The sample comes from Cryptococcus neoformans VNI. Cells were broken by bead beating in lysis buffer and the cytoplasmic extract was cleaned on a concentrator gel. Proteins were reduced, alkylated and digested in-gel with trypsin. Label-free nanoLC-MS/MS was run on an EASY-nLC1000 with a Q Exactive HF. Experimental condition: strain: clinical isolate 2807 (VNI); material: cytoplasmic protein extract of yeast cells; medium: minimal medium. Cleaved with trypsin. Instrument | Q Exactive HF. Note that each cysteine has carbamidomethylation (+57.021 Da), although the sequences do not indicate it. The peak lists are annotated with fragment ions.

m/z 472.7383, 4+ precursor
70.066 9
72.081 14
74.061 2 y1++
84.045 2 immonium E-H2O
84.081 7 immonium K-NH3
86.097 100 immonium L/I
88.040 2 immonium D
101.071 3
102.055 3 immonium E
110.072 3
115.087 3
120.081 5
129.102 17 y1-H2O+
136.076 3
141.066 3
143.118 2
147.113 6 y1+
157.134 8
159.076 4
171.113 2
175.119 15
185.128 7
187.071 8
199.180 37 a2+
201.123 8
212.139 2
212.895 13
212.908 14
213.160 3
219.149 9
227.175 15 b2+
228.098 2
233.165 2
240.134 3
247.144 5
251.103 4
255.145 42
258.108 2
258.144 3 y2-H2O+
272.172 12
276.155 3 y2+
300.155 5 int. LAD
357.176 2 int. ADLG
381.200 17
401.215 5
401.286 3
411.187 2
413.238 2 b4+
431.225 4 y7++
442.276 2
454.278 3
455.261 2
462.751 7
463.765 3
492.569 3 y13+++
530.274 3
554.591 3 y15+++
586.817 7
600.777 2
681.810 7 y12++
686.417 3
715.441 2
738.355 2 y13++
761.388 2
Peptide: LLADLGEEADKRDGEEK
Est. probability: 90%
Mods: none; Elemental formula: C78H130N22O32; Precursor error: +1.0 ppm; Matched intensity: 45%; Protein match: Probable phosphatase HAD1 (HAD1, J9VX38); Protein positions: 152-168; Precursor neutral mass: 1886.924 Da